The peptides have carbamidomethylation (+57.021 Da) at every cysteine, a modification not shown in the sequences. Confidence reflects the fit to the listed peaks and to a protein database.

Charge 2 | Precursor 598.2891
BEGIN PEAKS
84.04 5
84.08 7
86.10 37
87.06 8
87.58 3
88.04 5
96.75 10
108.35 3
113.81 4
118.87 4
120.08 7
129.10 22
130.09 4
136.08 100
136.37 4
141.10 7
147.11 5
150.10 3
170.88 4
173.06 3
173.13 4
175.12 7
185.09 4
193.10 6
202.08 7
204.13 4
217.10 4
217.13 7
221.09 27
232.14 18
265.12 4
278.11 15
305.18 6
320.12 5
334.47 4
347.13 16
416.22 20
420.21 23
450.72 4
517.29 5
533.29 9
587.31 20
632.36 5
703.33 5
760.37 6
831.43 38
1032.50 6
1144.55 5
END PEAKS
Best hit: YGGSPFGPAGTGK
How sure: very strong
Modifications: none
Mass error: -2.7 ppm
Bond coverage: 8 of 12
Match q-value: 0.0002
Protein match: Dynein heavy chain, cytosolic (TRIADDRAFT_24890, B3RXD8)
Residues: 1906-1918
Identified fragments: immonium K-NH3 at 84.08; immonium F at 120.08; y1-H2O at 129.10; y1-NH3 at 130.09; immonium Y at 136.08; y1 at 147.11; internal SP at 185.09; a2 at 193.10; internal GGS at 202.08; y2 at 204.13; b2 at 221.09; b3 at 278.11; y3 at 305.18; b4-H2O at 347.13; y9²⁺ at 416.22; y7 at 587.31; y9 at 831.43; y12 at 1032.50

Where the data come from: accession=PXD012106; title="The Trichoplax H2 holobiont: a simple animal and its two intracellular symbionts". The sample was taken from Trichoplax sp. H2. Experimental condition: material: whole animals. Protein cleavage by trypsin. Spectra were recorded on Q Exactive using HCD fragmentation.